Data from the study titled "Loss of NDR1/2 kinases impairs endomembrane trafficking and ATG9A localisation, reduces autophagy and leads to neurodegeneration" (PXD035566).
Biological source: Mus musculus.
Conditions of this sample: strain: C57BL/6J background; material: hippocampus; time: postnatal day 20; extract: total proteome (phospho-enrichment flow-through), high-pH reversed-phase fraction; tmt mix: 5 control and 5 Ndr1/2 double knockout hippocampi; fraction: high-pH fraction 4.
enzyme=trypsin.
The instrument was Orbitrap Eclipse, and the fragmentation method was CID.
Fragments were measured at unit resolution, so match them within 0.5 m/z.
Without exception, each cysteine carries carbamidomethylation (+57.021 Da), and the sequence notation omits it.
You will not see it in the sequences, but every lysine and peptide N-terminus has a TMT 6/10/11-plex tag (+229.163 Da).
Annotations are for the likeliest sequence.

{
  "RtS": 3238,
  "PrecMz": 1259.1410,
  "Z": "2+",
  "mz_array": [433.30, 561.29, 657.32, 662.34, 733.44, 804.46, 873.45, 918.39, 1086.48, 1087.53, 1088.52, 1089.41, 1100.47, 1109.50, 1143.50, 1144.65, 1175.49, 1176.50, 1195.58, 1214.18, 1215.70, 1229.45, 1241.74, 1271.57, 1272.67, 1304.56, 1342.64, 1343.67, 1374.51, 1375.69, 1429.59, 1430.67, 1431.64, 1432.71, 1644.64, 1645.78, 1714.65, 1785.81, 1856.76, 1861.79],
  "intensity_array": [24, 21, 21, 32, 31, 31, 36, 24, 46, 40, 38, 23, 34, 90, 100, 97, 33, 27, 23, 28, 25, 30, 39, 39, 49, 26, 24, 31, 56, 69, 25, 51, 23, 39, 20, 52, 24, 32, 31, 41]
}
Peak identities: 433.30 (y2), 561.29 (y3), 657.32 (b4), 662.34 (y4), 733.44 (y5), 804.46 (y6), 873.45 (b6), 918.39 (y7), 1086.48 (y9), 1087.53 (y9 M+1), 1109.50 (y21 2+), 1143.50 (y10), 1175.49 (b9), 1176.50 (b9 M+1), 1229.45 (b10-NH3), 1271.57 (y12), 1342.64 (y13), 1374.51 (b12), 1429.59 (y14), 1644.64 (y16)
Suggested sequence: APCVSESQSAGAGPANAATQGK (99%)
PTMs: only the fixed ones
Calculated monoisotopic mass: 2516.2695 Da
Precursor error: -0.8 ppm
Matched intensity: 49%
Bond coverage: 14 of 21
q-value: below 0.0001
Protein: PALM2-AKAP2 fusion protein (Pakap, O54931)
Residues: 610-631
Organism: Mus musculus
Measured neutral mass: 2516.267 Da